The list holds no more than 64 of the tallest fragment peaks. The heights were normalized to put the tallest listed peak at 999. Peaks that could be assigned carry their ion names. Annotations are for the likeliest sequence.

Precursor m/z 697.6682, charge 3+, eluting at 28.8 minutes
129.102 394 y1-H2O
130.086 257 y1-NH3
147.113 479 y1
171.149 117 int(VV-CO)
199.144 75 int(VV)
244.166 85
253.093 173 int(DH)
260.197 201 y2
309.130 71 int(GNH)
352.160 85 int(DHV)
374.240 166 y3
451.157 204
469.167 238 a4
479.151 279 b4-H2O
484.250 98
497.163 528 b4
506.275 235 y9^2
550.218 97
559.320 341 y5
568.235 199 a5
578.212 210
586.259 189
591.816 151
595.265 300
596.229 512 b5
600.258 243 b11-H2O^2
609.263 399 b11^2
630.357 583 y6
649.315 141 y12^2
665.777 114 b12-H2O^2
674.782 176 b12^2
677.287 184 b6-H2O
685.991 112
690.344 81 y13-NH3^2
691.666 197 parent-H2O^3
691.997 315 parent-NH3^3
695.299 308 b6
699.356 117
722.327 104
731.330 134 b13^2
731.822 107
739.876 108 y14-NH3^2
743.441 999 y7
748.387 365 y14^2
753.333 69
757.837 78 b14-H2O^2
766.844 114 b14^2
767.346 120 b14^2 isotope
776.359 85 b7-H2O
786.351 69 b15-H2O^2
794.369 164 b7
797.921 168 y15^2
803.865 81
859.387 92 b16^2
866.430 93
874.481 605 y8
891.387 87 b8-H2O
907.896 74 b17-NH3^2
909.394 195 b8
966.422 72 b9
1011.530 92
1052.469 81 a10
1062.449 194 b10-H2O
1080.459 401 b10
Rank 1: EDDHVVVDGNHMLAGQNLK
Match confidence: high, 99%
PTMs: none; Formula: C87H139N27O31S; Calculated mass: 2089.9851 Da; Precursor error: -1.1 ppm; Share of listed intensity explained: 84%; Bond coverage: 14 of 18; Neutral mass: 2089.983 Da; Peptide ends: one end was not made by the enzyme

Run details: Organisms in this study: Escherichia coli and Saccharomyces cerevisiae. Experimental condition: material: recombinant Trx-Pol32 RBM (aa 248-264) fusion protein expressed in E. coli; treatment: in vitro kinase reaction with TAP-tagged Cdc7. Peptides were produced with trypsin as the protease. Tandem mass spectra were obtained on Orbitrap Exploris 480 by means of HCD fragmentation.